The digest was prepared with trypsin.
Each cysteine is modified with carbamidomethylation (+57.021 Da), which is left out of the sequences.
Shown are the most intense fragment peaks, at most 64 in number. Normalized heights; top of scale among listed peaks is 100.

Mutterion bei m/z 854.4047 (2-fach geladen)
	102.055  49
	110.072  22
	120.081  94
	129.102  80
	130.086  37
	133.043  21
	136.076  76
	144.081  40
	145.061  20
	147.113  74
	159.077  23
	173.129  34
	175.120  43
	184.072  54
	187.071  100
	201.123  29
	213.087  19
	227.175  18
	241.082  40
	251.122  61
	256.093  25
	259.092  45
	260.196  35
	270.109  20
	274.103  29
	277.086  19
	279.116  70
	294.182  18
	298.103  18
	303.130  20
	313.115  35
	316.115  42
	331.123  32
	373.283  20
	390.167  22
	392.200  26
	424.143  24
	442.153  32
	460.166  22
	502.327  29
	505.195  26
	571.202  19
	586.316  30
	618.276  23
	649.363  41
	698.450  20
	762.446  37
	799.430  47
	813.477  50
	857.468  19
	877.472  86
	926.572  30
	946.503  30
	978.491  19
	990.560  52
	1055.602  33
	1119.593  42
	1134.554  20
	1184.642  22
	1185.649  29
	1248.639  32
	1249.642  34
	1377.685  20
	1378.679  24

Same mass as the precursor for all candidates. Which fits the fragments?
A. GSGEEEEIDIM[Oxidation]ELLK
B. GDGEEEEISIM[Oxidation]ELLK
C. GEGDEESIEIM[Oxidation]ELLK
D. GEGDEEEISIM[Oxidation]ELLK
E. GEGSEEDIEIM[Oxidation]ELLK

A
Count the b and y ions that match: 14 for A, 6 for B, 7 for C, 7 for D and 12 for E.

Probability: 99%
What each peak is: y1 at 147.11, y2 at 260.20, y3 at 373.28, y4 at 502.33, y5 at 649.36, y6 at 762.45, y7 at 877.47, y8 at 990.56, y9 at 1119.59, y10 at 1248.64, y11 at 1377.69, b2 at 145.06, b4 at 331.12, b5 at 460.17, y1-H2O at 129.10, y1-NH3 at 130.09, y6-CH4SO at 698.45, y7-CH4SO at 813.48, y9-CH4SO at 1055.60, y10-CH4SO at 1184.64, b3-H2O at 184.07, b4-H2O at 313.12, b5-H2O at 442.15, b6-H2O at 571.20, a4 at 303.13, int. SGE-H2O at 256.09, int. SGE at 274.10, int. GEE-H2O at 298.10, int. GEE at 316.12, int. IM[Oxidation]E at 390.17, int. DIM[Oxidation]E at 505.20, Imm-E at 102.06, y10-CH4SO M+1 at 1185.65, y10 M+1 at 1249.64, y11 M+1 at 1378.68